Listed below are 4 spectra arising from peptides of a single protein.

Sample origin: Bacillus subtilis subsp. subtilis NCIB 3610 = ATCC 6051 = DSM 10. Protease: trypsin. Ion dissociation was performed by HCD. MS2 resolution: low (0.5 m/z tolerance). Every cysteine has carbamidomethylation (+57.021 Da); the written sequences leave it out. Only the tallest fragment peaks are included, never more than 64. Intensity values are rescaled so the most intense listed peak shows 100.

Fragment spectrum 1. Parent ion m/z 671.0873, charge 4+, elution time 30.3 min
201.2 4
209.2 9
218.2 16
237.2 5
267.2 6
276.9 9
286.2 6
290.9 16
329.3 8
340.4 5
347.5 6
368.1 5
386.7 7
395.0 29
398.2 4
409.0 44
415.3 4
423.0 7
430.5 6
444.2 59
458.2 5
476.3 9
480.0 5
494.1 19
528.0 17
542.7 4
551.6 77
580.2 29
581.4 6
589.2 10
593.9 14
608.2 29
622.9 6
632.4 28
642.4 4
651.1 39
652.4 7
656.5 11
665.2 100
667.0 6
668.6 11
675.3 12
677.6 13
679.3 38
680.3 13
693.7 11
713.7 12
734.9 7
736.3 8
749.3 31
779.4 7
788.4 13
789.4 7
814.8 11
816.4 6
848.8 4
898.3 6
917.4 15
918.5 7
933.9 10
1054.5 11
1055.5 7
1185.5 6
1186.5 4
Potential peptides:
#1 RTNAHVHAVDINPAMHEIAQEEAK	99%
Peak annotations:
y2: 218.2
y6: 675.3
y7: 788.4
y7²⁺: 395.0
y8: 917.4
y9: 1054.5
y10: 1185.5
y12²⁺: 677.6
y17²⁺: 933.9
b5: 580.2
b5²⁺: 290.9
b6: 679.3
b7: 816.4
b7²⁺: 409.0
b8²⁺: 444.2
b10²⁺: 551.6
b12²⁺: 665.2
b13²⁺: 713.7
b14²⁺: 749.3
b15²⁺: 814.8
b16³⁺: 589.2
b19³⁺: 693.7
y4-H2O: 458.2
y4 or b13³⁺: 476.3
b6 13C: 680.3
y7 13C: 789.4
y8 13C: 918.5
y9 13C: 1055.5
y10 13C: 1186.5

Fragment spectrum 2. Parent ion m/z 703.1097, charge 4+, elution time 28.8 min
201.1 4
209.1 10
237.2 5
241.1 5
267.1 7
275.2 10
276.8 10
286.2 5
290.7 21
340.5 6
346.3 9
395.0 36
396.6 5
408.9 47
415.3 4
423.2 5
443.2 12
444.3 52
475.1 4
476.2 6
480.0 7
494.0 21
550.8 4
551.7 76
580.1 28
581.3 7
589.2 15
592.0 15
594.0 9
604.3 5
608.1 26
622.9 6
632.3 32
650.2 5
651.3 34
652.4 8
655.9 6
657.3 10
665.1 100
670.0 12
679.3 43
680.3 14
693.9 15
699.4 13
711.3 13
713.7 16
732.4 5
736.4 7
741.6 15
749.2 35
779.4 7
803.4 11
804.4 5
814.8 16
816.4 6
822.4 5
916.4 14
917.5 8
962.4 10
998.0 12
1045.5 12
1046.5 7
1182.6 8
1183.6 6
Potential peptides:
#1 RTNAHVHAVDINPAMHEIAQEEAKK	99%
Peak annotations:
y2: 275.2
y3: 346.3
y4: 475.1
y5: 604.3
y6: 732.4
y7: 803.4
y8: 916.4
y9: 1045.5
y10: 1182.6
y10²⁺: 592.0
y11²⁺: 657.3
y13²⁺: 741.6
y17²⁺: 962.4
y19³⁺: 711.3
b4: 443.2
b5: 580.1
b5²⁺: 290.7
b6: 679.3
b7: 816.4
b7²⁺: 408.9
b8²⁺: 444.3
b10²⁺: 551.7
b11²⁺: 608.1
b12²⁺: 665.1
b13²⁺: 713.7
b14²⁺: 749.2
b15²⁺: 814.8
b16³⁺: 589.2
b17³⁺: 632.3
b18³⁺: 670.0
b2-NH3: 241.1
b12-H2O²⁺: 655.9
a6: 651.3
b5 13C: 581.3
b6 13C: 680.3
y7 13C: 804.4
y8 13C: 917.5
y9 13C: 1046.5
y10 13C: 1183.6

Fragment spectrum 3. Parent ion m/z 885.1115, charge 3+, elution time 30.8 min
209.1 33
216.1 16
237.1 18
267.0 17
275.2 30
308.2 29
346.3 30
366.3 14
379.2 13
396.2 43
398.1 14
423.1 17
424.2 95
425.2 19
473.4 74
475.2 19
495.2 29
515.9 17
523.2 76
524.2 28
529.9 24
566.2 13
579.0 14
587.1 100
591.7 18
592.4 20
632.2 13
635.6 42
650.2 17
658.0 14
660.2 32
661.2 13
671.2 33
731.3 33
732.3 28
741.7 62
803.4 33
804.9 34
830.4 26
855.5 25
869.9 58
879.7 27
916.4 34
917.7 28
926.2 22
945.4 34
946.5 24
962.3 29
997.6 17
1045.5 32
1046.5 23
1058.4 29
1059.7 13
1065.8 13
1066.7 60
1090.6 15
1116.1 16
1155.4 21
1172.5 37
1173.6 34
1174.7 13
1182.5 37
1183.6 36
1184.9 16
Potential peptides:
#1 TNAHVHAVDINPAMHEIAQEEAKK	99%
Peak annotations:
y2: 275.2
y3: 346.3
y4: 475.2
y6: 732.3
y7: 803.4
y8: 916.4
y9: 1045.5
y10: 1182.5
y10²⁺: 591.7
y13²⁺: 741.7
y17²⁺: 962.3
y18²⁺: 997.6
y19²⁺: 1065.8
b2: 216.1
b4: 424.2
b5: 523.2
b6: 660.2
b7: 731.3
b7²⁺: 366.3
b8: 830.4
b9: 945.4
b9²⁺: 473.4
b10: 1058.4
b10²⁺: 529.9
b11: 1172.5
b11²⁺: 587.1
b12²⁺: 635.6
b13²⁺: 671.2
b15²⁺: 804.9
b16²⁺: 869.9
b17²⁺: 926.2
b4 13C: 425.2
b5 13C: 524.2
b6 13C: 661.2
b9 13C: 946.5
y9 13C: 1046.5
b11 13C: 1173.6

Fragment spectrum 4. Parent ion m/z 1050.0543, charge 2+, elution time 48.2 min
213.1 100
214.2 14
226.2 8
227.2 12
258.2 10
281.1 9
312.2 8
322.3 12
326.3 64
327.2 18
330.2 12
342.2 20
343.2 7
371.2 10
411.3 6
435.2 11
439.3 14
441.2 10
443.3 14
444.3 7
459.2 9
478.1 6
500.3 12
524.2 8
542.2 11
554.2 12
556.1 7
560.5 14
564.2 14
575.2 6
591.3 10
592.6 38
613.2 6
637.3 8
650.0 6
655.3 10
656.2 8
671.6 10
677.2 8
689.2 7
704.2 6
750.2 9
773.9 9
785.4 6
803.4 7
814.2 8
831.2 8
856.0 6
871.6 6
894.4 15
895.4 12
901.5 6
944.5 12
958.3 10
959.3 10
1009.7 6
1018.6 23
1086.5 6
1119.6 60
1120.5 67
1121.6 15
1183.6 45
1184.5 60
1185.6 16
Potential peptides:
#1 IVILDTFNPQGSHLEIM(+15.99)R	99%
Peak annotations:
y2: 322.3
y3: 435.2
y4: 564.2
y5: 677.2
y7: 901.5
y9: 1086.5
y10: 1183.6
y10²⁺: 592.6
b2: 213.1
b3: 326.3
b4: 439.3
b5: 554.2
b6: 655.3
b6-H2O: 637.3
b7-NH3: 785.4
a4: 411.3

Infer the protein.
Uncharacterized protein YxbB (yxbB, P46326).

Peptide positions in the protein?
RTNAHVHAVDINPAMHEIAQEEAK (57-80), RTNAHVHAVDINPAMHEIAQEEAKK (57-81), TNAHVHAVDINPAMHEIAQEEAKK (58-81), IVILDTFNPQGSHLEIMR (137-154).

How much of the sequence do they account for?
18%, that is 43 of 244 residues.